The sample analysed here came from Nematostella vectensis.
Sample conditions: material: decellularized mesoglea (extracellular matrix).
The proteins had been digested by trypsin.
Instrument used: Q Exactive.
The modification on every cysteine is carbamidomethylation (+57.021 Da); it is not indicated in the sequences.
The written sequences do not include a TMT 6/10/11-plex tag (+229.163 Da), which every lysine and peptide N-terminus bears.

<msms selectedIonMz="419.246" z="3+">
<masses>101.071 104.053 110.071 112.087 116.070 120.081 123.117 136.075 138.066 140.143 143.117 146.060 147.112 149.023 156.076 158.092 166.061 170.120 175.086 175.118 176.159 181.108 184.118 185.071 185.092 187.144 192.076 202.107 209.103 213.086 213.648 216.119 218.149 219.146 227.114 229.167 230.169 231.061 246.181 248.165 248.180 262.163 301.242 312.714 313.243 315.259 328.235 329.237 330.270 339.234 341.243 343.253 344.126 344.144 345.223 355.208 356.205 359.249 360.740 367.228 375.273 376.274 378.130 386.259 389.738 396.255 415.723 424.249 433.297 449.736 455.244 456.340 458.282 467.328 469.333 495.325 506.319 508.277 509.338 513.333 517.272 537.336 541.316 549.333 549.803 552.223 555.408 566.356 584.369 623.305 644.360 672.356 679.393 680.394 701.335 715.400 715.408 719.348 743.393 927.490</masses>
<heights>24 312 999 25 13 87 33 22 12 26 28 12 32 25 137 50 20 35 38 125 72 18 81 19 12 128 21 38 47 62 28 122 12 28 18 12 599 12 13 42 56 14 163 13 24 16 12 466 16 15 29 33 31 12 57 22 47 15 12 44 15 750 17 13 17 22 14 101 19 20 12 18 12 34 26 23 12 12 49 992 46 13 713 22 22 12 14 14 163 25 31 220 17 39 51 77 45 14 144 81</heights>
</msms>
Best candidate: VPDMAHK
Confidence: high, 99%
Share of listed intensity explained: 71%; From protein: Uncharacterized protein (NEMVEDRAFT_v1g210670, A7SDN7); Protein's organism: Nematostella vectensis
Peak annotations:
immonium M 104.053
immonium H 110.071
internal-AH-CO 181.108
internal-PD-CO 185.092
internal-AH 209.103
internal-PD 213.086
whole tag 230.169
a1 301.242
b1 329.237
internal-PDM 344.126
y1-NH3 359.249
y1 376.274
y5²⁺ 415.723
y6-H2O²⁺ 455.244
y2-H2O 495.325
y2 513.333
b3 541.316
internal-PDMAH 552.223
y3-H2O 566.356
y3 584.369
a4 644.360
b4 672.356
a5 715.400
y4 715.408
b5 743.393
y6 927.490